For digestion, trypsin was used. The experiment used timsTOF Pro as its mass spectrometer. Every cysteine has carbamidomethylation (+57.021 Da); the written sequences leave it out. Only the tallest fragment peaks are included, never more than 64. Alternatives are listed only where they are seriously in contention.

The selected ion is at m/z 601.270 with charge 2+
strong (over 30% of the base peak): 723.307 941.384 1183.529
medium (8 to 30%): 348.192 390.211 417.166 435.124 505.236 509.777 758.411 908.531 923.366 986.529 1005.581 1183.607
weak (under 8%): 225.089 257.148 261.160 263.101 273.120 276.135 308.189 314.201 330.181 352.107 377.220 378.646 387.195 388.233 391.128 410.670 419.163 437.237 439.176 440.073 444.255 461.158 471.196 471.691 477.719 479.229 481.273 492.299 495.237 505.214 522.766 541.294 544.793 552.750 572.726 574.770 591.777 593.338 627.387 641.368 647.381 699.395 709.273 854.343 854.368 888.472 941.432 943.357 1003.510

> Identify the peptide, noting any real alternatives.
FISMMSDTGGR, 99%

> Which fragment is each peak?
{"y4": 390.211, "y5": 505.236, "y7": 723.307, "y8": 854.343, "y9": 941.384, "y9²⁺": 471.196, "b2": 261.160, "b3": 348.192, "b4": 479.229, "y8-NH3²⁺": 419.163, "y9-H2O": 923.366, "b3-H2O": 330.181}

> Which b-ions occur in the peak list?
b2, b3 and b4.

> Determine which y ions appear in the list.
y4, y5, y7, y8 and y9.

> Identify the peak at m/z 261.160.
m/z 261.160 = b2; the first 2 residues (FI), charge 1+.

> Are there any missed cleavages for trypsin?
None present.